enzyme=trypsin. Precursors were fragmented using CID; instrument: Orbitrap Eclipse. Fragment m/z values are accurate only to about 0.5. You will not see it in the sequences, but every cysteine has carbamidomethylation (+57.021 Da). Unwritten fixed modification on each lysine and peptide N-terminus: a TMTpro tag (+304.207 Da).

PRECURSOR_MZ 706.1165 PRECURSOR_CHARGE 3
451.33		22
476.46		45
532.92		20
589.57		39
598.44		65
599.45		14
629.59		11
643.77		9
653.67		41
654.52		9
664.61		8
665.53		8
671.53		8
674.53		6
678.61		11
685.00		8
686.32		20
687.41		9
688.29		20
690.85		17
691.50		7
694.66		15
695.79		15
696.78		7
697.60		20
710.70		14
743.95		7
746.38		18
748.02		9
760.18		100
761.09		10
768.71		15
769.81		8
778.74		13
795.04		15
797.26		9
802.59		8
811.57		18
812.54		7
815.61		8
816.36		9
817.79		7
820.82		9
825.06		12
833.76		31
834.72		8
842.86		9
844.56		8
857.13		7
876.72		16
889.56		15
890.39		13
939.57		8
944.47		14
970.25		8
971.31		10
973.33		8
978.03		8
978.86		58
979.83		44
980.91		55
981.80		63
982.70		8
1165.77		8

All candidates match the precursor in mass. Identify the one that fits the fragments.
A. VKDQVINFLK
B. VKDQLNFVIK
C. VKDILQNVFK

C
b and y ions with a match: 7 for A, 6 for B and 14 for C.

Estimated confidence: 0.99
Peak annotations:
451.33 → y1
476.46 → b3^2+
532.92 → b4^2+
589.57 → b5^2+
598.44 → y2
599.45 → y2 isotope
653.67 → b6^2+
697.60 → y3
710.70 → b7^2+
760.18 → b8^2+
811.57 → y4
812.54 → y4 isotope
833.76 → b9^2+
857.13 → y9^2+
939.57 → y5
1165.77 → y7